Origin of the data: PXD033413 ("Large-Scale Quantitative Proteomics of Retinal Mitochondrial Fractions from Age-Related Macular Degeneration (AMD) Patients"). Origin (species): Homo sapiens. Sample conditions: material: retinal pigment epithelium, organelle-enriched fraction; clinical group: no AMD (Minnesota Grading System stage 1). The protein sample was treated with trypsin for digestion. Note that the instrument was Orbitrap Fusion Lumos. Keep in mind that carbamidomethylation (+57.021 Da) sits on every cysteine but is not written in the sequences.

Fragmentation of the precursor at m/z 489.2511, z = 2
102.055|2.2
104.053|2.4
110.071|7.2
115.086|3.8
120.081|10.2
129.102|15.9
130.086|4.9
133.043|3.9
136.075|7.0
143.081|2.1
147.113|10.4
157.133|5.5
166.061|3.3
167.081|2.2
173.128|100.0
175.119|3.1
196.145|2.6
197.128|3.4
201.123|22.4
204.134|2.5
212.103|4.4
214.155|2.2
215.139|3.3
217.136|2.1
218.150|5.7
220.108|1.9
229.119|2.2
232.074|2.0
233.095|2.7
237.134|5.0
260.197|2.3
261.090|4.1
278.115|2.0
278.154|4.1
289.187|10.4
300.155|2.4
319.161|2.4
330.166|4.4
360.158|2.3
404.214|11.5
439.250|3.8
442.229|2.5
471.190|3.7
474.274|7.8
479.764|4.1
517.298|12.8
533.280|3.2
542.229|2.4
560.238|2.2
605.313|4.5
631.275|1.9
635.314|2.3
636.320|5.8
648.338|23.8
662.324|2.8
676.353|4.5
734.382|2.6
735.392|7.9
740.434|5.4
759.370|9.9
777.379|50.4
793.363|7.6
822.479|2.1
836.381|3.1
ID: SLEMLDAAK [99%]
PTMs: none; Calculated mass: 976.4899 Da; Bond coverage: 7 of 8; Species: Homo sapiens; Neutral mass: 976.488 Da; Peptide ends: one end was not made by the enzyme
What each peak is:
ion	m/z
E immonium	102.055
M immonium	104.053
internal AA-CO	115.086
y1-H2O	129.102
y1-NH3	130.086
internal AA	143.081
y1	147.113
a2	173.128
b2	201.123
y2	218.150
internal LD	229.119
internal EM-CO	233.095
internal EM	261.090
y3	289.187
internal LDA	300.155
b3	330.166
internal MLD	360.158
y4	404.214
y5	517.298
y6	648.338
y7-H2O	759.370
y7	777.379